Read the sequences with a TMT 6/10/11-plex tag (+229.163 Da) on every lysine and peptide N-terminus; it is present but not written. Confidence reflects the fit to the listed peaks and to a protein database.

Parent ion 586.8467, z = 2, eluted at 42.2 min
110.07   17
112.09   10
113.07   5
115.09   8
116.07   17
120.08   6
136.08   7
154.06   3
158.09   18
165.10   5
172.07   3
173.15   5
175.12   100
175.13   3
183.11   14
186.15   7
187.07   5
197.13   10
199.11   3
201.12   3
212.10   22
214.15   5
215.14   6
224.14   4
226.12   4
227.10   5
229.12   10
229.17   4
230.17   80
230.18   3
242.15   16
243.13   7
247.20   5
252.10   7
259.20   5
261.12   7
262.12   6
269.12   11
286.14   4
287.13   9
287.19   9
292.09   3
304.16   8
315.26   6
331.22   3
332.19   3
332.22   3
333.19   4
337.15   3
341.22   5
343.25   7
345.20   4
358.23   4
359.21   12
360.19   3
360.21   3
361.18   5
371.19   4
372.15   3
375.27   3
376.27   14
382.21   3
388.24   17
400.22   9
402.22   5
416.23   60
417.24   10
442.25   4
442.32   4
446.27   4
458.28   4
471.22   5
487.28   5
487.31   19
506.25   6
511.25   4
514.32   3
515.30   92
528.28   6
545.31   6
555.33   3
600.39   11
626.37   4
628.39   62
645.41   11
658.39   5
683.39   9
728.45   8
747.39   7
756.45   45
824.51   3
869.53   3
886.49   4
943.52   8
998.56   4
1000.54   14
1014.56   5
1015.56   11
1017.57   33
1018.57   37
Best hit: GEVLQLER
Conf.: 99%
Mods: only the fixed ones; Error: +2.1 ppm; Share of listed intensity explained: 58%; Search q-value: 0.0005; Taxon: Pisum sativum; Observed mass: 1171.679 Da; Order not shown by the fragments: none
Fragment ions:
y1+	175.12
b3+	515.30
tag ion	230.17
b4+	628.39
b2+	416.23
b5+	756.45
a3+	487.31
y1-NH3+	158.09
a2+	388.24
int LQ	242.15
a4+	600.39
y3+	417.24
int EV	229.12
imm. R-NH3	112.09
y2-NH3+	287.13
y3-NH3+	400.22
b1+	287.19
a5+	728.45
y2+	304.16
int LE	243.13
int LE-CO	215.14
y4+	545.31
y4-NH3+	528.28
y5+	658.39
int VLQ	341.22
int LQ-CO	214.15
a1+	259.20
int QLE	371.19
y7+	886.49
b6+	869.53
int EV-CO	201.12

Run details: The biological source of the sample is Lathyrus oleraceus subsp. oleraceus. Sample conditions: material: seed protein isolate. Peptides were generated by digestion with trypsin. MS instrument: Q Exactive | fragmentation: HCD.